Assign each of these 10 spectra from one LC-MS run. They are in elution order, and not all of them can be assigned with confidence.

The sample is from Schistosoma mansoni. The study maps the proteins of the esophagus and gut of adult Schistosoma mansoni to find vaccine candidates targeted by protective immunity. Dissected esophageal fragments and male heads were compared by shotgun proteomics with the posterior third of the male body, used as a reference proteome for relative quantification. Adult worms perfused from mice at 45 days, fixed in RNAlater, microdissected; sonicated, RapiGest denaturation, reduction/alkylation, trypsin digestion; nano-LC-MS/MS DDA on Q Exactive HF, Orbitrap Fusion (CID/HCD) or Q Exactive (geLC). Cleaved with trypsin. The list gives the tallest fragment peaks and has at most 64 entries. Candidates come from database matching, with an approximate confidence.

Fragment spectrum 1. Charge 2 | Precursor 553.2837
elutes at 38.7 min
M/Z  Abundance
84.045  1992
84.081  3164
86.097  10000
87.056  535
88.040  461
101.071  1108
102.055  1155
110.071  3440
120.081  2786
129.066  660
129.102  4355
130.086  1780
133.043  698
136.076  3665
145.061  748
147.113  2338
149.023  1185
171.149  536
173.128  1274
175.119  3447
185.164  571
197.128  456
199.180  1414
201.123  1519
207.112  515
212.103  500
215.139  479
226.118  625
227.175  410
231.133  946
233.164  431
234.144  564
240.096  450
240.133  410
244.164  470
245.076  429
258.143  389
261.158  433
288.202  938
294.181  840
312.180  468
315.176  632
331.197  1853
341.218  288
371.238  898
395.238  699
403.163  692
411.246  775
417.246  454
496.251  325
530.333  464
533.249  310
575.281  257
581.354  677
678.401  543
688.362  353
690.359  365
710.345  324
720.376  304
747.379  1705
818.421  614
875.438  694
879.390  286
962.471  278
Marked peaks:
m/z 147.113: y1
m/z 234.144: y2
m/z 331.197: y3
m/z 879.390: y8
m/z 227.175: b2
m/z 129.102: y1-H2O
m/z 130.086: y1-NH3
m/z 199.180: a2
m/z 84.081: immonium K-NH3
m/z 86.097: immonium L/I
m/z 88.040: immonium D
m/z 133.043: immonium C(cam)
Shortlist:
1) LLC[+57.0215]SVSDPSK (prob. 0.80)
Probably mixed in: GSSGAGC[+57.0215]LELR (2+), giving b2 145.061, y1 175.119, y2 288.202, y3 417.246, y4 530.333, y5 690.359, y6 747.379, y7 818.421, y8 875.438, y9 962.471

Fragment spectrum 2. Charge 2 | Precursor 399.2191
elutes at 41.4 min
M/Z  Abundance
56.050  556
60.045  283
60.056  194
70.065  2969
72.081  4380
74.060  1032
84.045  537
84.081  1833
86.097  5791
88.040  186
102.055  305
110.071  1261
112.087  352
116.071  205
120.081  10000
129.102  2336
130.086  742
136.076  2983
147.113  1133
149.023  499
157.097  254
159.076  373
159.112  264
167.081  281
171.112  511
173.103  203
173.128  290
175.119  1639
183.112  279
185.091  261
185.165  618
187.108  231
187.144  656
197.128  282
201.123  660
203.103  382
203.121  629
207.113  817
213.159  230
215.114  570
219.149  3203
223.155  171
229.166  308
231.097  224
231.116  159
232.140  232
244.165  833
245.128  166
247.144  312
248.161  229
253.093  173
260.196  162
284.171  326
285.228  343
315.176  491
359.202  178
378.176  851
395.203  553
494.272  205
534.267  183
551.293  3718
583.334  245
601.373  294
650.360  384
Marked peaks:
m/z 175.119: y1
m/z 232.140: y2
m/z 395.203: y3
m/z 494.272: y4
m/z 551.293: y5
m/z 650.360: y6
m/z 247.144: b2
m/z 215.114: y2-NH3
m/z 378.176: y3-NH3
m/z 534.267: y5-NH3
m/z 219.149: a2
m/z 129.102: internal VG-CO
m/z 157.097: internal VG
m/z 72.081: immonium V
m/z 112.087: immonium R-NH3
m/z 120.081: immonium F
m/z 136.076: immonium Y
Shortlist:
1) FVGVYGR (prob. 0.99)
PTMs: none

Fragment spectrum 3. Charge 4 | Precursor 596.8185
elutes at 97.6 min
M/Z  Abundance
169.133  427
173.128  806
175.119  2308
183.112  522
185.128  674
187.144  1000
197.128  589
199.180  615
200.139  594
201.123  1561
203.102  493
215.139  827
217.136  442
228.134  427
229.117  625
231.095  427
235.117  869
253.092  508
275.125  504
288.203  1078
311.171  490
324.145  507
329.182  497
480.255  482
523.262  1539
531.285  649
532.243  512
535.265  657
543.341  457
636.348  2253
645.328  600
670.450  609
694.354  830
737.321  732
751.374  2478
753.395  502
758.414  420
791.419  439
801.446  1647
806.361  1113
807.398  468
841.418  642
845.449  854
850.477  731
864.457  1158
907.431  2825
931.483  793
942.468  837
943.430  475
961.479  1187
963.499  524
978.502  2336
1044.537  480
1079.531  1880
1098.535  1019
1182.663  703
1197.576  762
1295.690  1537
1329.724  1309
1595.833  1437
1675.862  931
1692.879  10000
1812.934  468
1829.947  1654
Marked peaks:
m/z 175.119: y1
m/z 1295.690: y11
m/z 1595.833: y14
m/z 1692.879: y15
m/z 1829.947: y16
m/z 185.128: b2
m/z 931.483: y8-NH3
m/z 1675.862: y15-NH3
m/z 1812.934: y16-NH3
m/z 329.182: internal AIGS
Shortlist:
1) AIAAIDHPSNVYAIGSRPFTQR (prob. 0.90)
PTMs: none | Protein match: Small ribosomal subunit protein uS2 (A0A3Q0KTS6)

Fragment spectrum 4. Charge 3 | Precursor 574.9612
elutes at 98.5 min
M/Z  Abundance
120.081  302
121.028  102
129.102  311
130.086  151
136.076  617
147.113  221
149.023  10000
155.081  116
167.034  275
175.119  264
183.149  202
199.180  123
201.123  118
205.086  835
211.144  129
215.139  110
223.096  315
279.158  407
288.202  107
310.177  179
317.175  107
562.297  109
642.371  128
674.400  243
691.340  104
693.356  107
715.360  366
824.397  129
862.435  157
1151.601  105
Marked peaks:
m/z 147.113: y1
m/z 715.360: y6
m/z 862.435: y7
m/z 129.102: y1-H2O
m/z 130.086: y1-NH3
m/z 120.081: immonium F
Shortlist:
1) IGPIVDHEFPLDNEK (prob. 0.60)

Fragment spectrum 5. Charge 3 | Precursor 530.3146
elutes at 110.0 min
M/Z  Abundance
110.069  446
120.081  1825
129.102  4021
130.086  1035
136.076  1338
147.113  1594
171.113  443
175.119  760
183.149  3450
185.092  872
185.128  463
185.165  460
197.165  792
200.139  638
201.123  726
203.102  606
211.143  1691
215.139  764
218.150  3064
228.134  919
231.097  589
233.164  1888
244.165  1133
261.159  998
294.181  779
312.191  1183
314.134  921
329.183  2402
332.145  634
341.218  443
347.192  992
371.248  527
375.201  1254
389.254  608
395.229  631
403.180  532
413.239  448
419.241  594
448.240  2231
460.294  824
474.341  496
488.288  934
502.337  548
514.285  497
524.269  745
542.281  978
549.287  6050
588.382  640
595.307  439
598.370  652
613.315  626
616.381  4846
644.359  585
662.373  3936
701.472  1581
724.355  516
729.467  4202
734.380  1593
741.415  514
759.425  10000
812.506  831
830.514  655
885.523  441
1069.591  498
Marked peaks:
m/z 147.113: y1
m/z 218.150: y2
m/z 347.192: y3
m/z 448.240: y4
m/z 549.287: y5
m/z 662.373: y6
m/z 759.425: y7
m/z 389.254: b3
m/z 502.337: b4
m/z 616.381: b6
m/z 729.467: b7
m/z 830.514: b8
m/z 129.102: y1-H2O
m/z 130.086: y1-NH3
m/z 200.139: y2-H2O
m/z 201.123: y2-NH3
m/z 329.183: y3-H2O
m/z 644.359: y6-H2O
m/z 741.415: y7-H2O
m/z 1069.591: y11-H2O
m/z 371.248: b3-H2O
m/z 598.370: b6-H2O
m/z 812.506: b8-H2O
m/z 474.341: a4
m/z 588.382: a6
m/z 701.472: a7
m/z 171.113: internal IG
m/z 183.149: internal PL-CO
m/z 185.092: internal TT-H2O
m/z 203.102: internal TT
m/z 211.143: internal PL
m/z 215.139: internal LT
m/z 228.134: internal IGG
m/z 231.097: internal TE
m/z 233.164: internal LF-CO
m/z 261.159: internal LF
m/z 294.181: internal LTP-H2O
m/z 312.191: internal LTP
m/z 314.134: internal TTE-H2O
m/z 332.145: internal TTE
m/z 341.218: internal IGGL
m/z 375.201: internal FIGG
m/z 403.180: internal TTEA
m/z 413.239: internal TPLT
m/z 542.281: internal PLTTE
m/z 613.315: internal PLTTEA
m/z 120.081: immonium F
Shortlist:
1) KLFIGGLTPLTTEAK (prob. 0.99)
PTMs: none | Protein match: Putative heterogeneous nuclear ribonucleoprotein (A0A3Q0KG14)

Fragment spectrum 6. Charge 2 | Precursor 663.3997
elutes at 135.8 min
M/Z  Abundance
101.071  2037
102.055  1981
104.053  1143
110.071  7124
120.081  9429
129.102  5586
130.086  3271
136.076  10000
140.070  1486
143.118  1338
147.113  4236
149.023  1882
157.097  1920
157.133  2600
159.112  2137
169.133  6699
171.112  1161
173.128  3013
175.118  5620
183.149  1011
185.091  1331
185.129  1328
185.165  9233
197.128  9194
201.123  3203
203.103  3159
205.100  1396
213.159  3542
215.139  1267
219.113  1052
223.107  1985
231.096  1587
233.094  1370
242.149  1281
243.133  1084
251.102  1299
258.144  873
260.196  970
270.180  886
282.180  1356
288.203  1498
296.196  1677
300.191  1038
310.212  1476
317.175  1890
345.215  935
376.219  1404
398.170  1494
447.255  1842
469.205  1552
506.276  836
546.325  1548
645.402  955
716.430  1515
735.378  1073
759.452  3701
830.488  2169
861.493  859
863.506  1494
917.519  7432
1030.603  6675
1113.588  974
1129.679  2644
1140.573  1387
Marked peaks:
m/z 175.118: y1
m/z 645.402: y5
m/z 759.452: y7
m/z 830.488: y8
m/z 917.519: y9
m/z 1030.603: y10
m/z 1129.679: y11
m/z 197.128: b2
m/z 296.196: b3
m/z 169.133: a2
m/z 310.212: internal PVL
m/z 120.081: immonium F
Shortlist:
1) VPVLSAGGPLIFR (prob. 0.99)
PTMs: none | Protein match: Persulfide dioxygenase ETHE1, mitochondrial (A0A5K4F684)
Probably mixed in: VISYFAVVAAASK (2+), giving y1 147.113, b2 213.159, b3 300.191, y4 376.219, y5 447.255, y6 546.325, y8 716.430, y11 1113.588

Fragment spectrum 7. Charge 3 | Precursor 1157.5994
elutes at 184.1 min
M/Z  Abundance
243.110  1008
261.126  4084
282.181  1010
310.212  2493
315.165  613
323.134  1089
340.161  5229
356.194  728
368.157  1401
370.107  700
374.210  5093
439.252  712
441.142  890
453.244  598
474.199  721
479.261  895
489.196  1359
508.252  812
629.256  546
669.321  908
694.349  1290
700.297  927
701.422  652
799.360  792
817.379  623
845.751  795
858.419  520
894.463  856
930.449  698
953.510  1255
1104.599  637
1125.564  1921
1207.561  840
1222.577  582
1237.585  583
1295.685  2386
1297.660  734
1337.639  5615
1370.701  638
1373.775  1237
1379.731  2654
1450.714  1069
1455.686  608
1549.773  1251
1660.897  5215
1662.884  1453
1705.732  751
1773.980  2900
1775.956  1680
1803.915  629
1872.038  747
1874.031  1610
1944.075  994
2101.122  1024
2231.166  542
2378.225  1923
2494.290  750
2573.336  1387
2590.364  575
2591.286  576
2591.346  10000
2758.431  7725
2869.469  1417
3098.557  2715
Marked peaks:
m/z 479.261: y4
m/z 694.349: y6
m/z 894.463: y8
m/z 1104.599: y10
m/z 1373.775: y12
m/z 1660.897: y15
m/z 1773.980: y16
m/z 1944.075: y18
m/z 2231.166: y21
m/z 2378.225: y22
m/z 2590.364: y24
m/z 1295.685: y24 2+
m/z 2758.431: y26
m/z 1379.731: y26 2+
m/z 261.126: b2
m/z 374.210: b3
m/z 315.165: y3-NH3
m/z 2573.336: y24-NH3
m/z 1370.701: y26-H2O 2+
m/z 2869.469: y27-NH3
m/z 310.212: b3-CH4SO
m/z 356.194: b3-H2O
m/z 1222.577: b11-H2O
m/z 1803.915: b18-CH4SO
m/z 243.110: internal NQ
m/z 340.161: internal PNQ
m/z 453.244: internal LPNQ
m/z 489.196: internal PDFE
m/z 508.252: internal PNQPA
Shortlist:
1) M[+15.9949]LLPNQPAPDFEGTAVIGTELRPISLSQFQGK (prob. 0.90)
PTMs: oxidation on M1

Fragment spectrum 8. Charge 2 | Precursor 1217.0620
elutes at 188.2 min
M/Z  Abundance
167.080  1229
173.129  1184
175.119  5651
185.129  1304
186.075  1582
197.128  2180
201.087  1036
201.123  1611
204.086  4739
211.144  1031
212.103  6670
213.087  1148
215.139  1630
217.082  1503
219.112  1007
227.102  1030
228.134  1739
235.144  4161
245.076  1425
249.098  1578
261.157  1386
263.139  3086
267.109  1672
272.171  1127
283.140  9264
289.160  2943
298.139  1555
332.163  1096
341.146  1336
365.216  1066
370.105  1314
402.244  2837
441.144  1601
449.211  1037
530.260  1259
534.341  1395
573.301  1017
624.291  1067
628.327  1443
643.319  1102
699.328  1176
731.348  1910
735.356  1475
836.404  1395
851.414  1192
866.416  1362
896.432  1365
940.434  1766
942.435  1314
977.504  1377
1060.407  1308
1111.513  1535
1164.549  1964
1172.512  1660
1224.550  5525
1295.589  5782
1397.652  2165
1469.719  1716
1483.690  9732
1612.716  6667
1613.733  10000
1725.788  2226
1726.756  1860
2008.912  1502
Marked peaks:
m/z 175.119: y1
m/z 289.160: y3
m/z 402.244: y4
m/z 977.504: y9
m/z 1224.550: y11
m/z 1295.589: y12
m/z 1483.690: y14
m/z 1612.716: y15
m/z 1725.788: y16
m/z 263.139: b2
m/z 235.144: a2
m/z 228.134: internal IGG
m/z 283.140: internal PNA
m/z 1613.733: y15 iso1
Shortlist:
1) VYYPNAIESTASC[+57.0215]MEMAIIGGR (prob. 0.90)
PTMs: carbamidomethylation on C13 | Protein match: Prenylcys_lyase domain-containing protein (A0A3Q0KKU2)

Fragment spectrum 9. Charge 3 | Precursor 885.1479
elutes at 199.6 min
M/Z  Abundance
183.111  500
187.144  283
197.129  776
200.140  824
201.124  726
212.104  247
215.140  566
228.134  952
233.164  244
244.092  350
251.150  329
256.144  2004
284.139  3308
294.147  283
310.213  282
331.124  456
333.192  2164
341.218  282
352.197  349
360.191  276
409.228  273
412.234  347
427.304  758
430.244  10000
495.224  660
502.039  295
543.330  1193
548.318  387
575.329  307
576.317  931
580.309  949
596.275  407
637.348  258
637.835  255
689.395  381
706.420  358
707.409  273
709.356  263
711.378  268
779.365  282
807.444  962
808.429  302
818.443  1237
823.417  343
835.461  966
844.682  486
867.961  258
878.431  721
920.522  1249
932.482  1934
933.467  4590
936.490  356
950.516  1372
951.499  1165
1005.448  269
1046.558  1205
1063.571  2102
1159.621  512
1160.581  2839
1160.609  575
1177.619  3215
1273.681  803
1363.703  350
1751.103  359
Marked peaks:
m/z 333.192: y2
m/z 430.244: y3
m/z 543.330: y4
m/z 807.444: y6
m/z 920.522: y7
m/z 1363.703: y11
m/z 706.420: b6
m/z 835.461: b7
m/z 1063.571: b9
m/z 1177.619: b10
m/z 412.234: y3-H2O
m/z 575.329: b5-H2O
m/z 576.317: b5-NH3
m/z 689.395: b6-NH3
m/z 818.443: b7-NH3
m/z 409.228: b7-H2O 2+
m/z 932.482: b8-H2O
m/z 933.467: b8-NH3
m/z 1046.558: b9-NH3
m/z 1159.621: b10-H2O
m/z 1160.581: b10-NH3
m/z 580.309: b10-H2O 2+
m/z 1273.681: b11-NH3
m/z 637.348: b11-NH3 2+
m/z 183.111: internal LS-H2O
m/z 187.144: internal LT-CO
m/z 197.129: internal LT-H2O
m/z 200.140: internal IN-CO
m/z 201.124: internal LS
m/z 215.140: internal LT
m/z 228.134: internal IN
m/z 244.092: internal EN
m/z 251.150: internal HL
m/z 256.144: internal PW-CO
m/z 284.139: internal PW
m/z 331.124: internal SEN
m/z 341.218: internal INL
m/z 352.197: internal LTH
Shortlist:
1) QLLTHLEDINLSENLLTYIPWK (prob. 0.90)
PTMs: none | Protein match: Putative leucine-rich transmembrane proteins (A0A3Q0KPC2)

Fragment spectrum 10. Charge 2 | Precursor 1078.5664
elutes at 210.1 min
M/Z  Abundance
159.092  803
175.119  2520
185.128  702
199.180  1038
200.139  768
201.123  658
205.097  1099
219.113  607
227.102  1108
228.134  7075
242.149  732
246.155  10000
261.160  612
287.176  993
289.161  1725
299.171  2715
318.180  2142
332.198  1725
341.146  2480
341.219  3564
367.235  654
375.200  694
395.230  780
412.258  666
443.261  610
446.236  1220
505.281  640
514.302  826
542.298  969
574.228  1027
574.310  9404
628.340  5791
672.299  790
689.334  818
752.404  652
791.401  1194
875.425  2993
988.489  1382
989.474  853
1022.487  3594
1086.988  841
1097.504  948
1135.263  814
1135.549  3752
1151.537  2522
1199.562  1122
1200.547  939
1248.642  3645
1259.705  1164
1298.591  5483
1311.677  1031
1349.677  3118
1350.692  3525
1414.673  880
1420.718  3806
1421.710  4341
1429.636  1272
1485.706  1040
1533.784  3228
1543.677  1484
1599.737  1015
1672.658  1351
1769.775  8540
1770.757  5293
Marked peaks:
m/z 175.119: y1
m/z 246.155: y2
m/z 628.340: y6
m/z 791.401: y7
m/z 1199.562: y10
m/z 228.134: b2
m/z 341.219: b3
m/z 412.258: b4
m/z 988.489: y9-CH4SO
m/z 1135.549: y10-CH4SO
m/z 1248.642: y11-CH4SO
m/z 1349.677: y12-CH4SO
m/z 1420.718: y13-CH4SO
m/z 395.230: b4-NH3
m/z 542.298: b5-NH3
m/z 200.139: a2
m/z 299.171: internal NLA
m/z 332.198: internal LAF
m/z 375.200: internal LFN
m/z 446.236: internal NLAF
m/z 1350.692: y12-CH4SO iso1
m/z 1421.710: y13-CH4SO iso1
Shortlist:
1) LNLAFLATLFNM[+15.9949]YPGLDAR (prob. 0.90)
PTMs: oxidation on M12
Probably mixed in: FGIAPENMFEFWDWVGGR (2+), giving b2 205.097, y3 289.161, b3 318.180, y5 574.310, y6 689.334, y8 1022.487, y10 1298.591, y11 1429.636, y12 1543.677, y14 1769.775, b14 1770.757